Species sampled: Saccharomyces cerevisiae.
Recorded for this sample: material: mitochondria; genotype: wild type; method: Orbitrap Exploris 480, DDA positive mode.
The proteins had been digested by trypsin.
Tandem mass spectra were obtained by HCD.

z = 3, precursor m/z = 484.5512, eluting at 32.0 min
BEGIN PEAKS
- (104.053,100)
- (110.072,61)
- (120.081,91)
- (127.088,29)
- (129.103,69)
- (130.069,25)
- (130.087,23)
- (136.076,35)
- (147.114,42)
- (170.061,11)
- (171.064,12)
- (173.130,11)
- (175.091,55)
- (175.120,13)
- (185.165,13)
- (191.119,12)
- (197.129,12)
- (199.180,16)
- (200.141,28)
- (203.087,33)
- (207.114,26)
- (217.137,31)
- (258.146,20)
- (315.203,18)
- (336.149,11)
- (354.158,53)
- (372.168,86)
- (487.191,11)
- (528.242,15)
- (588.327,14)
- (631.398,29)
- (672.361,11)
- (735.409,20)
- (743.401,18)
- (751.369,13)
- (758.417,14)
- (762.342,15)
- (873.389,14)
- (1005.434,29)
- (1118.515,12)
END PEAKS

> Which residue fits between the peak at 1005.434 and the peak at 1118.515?
Gap 113.081: leucine or isoleucine (L/I), residue mass 113.084.

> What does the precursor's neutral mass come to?
1450.632 Da, i.e. (m/z − 1.00728) × 3.

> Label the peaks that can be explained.
y1 +K 147.114, y4 +HDE 528.242, y6 +SF 762.342, y8 +DQ 1005.434, y9 +L 1118.515, b2 +MA 203.087, y1-H2O 129.103, y1-NH3 130.087, y2-H2O 258.146, y2-NH3++ 130.069, y7-NH3 873.389, a2 175.091, internal-SFH-H2O 354.158, internal-SFH 372.168, immonium M 104.053, immonium H 110.072, immonium F 120.081

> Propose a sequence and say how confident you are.
MAMLDQSFHDEK
P(correct): 99%

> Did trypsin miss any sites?
None present.

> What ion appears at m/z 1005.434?
The peak at m/z 1005.434 belongs to y8, i.e. the last 8 residues (DQSFHDEK), charge 1+.

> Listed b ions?
b2.